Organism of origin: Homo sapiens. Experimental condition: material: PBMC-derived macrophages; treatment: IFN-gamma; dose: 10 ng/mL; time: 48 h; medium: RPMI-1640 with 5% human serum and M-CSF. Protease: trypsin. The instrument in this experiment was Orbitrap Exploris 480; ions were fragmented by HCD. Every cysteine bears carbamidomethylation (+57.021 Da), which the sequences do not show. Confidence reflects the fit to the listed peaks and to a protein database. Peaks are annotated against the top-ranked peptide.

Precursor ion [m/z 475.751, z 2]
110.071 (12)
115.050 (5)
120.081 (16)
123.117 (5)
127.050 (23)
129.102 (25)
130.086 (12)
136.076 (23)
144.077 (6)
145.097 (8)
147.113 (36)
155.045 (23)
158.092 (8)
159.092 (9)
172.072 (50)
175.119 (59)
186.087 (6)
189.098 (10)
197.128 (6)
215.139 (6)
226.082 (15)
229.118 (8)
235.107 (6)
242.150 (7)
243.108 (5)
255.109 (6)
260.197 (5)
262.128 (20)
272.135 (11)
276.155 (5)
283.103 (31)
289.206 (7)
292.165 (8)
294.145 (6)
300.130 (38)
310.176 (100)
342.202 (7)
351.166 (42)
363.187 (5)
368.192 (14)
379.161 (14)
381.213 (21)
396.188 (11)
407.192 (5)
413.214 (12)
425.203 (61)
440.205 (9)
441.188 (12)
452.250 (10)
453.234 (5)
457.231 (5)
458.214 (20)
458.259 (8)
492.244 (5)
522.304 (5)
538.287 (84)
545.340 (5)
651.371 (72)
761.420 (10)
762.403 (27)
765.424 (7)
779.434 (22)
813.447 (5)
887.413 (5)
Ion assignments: y1 +K at 147.113 | y2 +Y at 310.176 | y3 +D at 425.203 | y4 +I at 538.287 | y5 +L at 651.371 | y6 +Q at 779.434 | b2 +GN at 172.072 | b3 +Q at 300.130 | b4 +L at 413.214 | y1-18 at 129.102 | y1-17 at 130.086 | y2-18 at 292.165 | y3-18 at 407.192 | y6-18 at 761.420 | y6-17 at 762.403 | y6-18^2+ at 381.213 | b2-17 at 155.045 | b3-17 at 283.103 | b4-17 at 396.188 | a2 at 144.077 | a3 at 272.135 | internal-ID at 229.118 | internal-QL at 242.150 | internal-NQ at 243.108 | internal-LID at 342.202 | immonium Y at 136.076
Top candidate: GNQLIDYK, probability 0.99
Mods: none
Formula: C42H67N11O14
Calculated monoisotopic mass: 949.4869 Da
Cleavages seen: 6 of 7
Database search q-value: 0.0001
Observed mass: 949.487 Da
Residues whose order the peaks leave open: G1-N2